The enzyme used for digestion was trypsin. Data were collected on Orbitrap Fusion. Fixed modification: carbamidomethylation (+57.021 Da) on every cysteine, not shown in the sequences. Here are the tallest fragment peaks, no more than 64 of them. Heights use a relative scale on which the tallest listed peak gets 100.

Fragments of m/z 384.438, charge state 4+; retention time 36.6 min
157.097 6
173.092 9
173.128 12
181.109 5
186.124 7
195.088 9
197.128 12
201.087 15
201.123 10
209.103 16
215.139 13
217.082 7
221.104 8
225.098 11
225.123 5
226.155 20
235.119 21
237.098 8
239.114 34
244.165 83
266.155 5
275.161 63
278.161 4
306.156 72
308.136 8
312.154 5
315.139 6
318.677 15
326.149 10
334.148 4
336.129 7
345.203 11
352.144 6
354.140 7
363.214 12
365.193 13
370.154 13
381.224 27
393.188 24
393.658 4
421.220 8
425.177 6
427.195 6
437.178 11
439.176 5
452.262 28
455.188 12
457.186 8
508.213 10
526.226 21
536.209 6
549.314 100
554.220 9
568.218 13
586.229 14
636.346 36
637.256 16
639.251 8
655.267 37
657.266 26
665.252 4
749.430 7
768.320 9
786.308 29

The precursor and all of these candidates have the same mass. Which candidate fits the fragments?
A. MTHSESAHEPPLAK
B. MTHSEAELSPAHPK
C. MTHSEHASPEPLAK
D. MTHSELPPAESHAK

Choice B (MTHSEAELSPAHPK). Matches among the b and y ions: 4 for A, 14 for B, 4 for C and 3 for D.

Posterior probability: 99%
Peaks accounted for:
m/z 244.165: y2
m/z 381.224: y3
m/z 452.262: y4
m/z 549.314: y5
m/z 275.161: y5++
m/z 636.346: y6
m/z 318.677: y6++
m/z 749.430: y7
m/z 370.154: b3
m/z 457.186: b4
m/z 586.229: b5
m/z 657.266: b6
m/z 786.308: b7
m/z 393.658: b7++
m/z 226.155: y2-H2O
m/z 363.214: y3-H2O
m/z 352.144: b3-H2O
m/z 439.176: b4-H2O
m/z 568.218: b5-H2O
m/z 639.251: b6-H2O
m/z 173.092: int. EA-CO
m/z 173.128: int. LS-CO
m/z 181.109: int. AH-CO
m/z 201.087: int. EA
m/z 201.123: int. LS
m/z 209.103: int. AH
m/z 217.082: int. SE
m/z 221.104: int. TH-H2O
m/z 225.098: int. HS
m/z 235.119: int. HP
m/z 239.114: int. TH
m/z 306.156: int. PAH
m/z 308.136: int. THS-H2O
m/z 326.149: int. THS
m/z 336.129: int. HSE-H2O
m/z 354.140: int. HSE
m/z 393.188: int. SPAH
m/z 425.177: int. HSEA
m/z 455.188: int. THSE